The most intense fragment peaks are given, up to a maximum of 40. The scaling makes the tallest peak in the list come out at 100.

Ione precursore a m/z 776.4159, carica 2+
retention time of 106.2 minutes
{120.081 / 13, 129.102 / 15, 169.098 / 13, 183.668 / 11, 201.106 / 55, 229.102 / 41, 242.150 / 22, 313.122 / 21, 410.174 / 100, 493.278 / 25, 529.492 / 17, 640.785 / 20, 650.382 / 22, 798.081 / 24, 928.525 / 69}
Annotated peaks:
  313.122 y2 +MY
  410.174 y3 +P
  493.278 b4
  928.525 b8
  201.106 internal-PM-CO
  229.102 internal-PM
  242.150 internal-LQ
Best match: ILHEPPLQLTPMY (90%)
Monoisotopic mass: 1550.8167 Da; Precursor error: +0.4 ppm; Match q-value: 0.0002; Neutral mass: 1550.817 Da

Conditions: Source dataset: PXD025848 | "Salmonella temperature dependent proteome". Sample species: Salmonella enterica subsp. enterica serovar Typhimurium str. 14028S. The sample: strain: 14028s (NCTC 12023); genotype: wild type; material: whole cell lysate; treatment: growth temperature 20 °C; medium: LB medium. Proteins were proteolysed with trypsin. The instrument was Q Exactive.